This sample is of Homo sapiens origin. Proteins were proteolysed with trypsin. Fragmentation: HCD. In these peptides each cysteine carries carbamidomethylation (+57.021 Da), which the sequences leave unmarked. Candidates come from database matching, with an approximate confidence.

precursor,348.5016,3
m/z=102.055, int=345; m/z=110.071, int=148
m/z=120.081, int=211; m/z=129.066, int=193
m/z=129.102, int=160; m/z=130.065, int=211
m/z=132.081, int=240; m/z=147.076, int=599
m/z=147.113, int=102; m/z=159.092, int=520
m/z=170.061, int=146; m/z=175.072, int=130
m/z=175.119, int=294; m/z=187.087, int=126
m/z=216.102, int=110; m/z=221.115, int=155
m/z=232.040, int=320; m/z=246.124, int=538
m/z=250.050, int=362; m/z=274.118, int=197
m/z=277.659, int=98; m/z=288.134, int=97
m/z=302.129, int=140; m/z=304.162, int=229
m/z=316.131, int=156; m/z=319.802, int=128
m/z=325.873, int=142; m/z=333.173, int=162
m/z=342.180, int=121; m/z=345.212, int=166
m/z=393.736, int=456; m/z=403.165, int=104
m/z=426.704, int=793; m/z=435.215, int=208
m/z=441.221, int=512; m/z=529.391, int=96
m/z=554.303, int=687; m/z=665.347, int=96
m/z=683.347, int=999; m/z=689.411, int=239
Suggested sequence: SSWEIHER, very strong, 99%
Formula: C45H66N14O15; Calculated mass: 1042.4832 Da; Error: -0.2 ppm; Protein match: Golgin subfamily B member 1 (GOLGB1, Q14789); Observed mass: 1042.483 Da; Order taken from the database: none
Fragment annotation:
ion	m/z
immonium E	102.055
immonium H	110.071
a2	147.076
immonium W	159.092
b2	175.072
y1	175.119
y3++	221.115
internal SW-CO	246.124
internal SW	274.118
y4++	277.659
internal WE-CO	288.134
y2	304.162
internal WE	316.131
y5-H2O++	333.173
y5++	342.180
y6-NH3++	426.704
y6++	435.215
y3	441.221
y4	554.303
y5-H2O	665.347
y5	683.347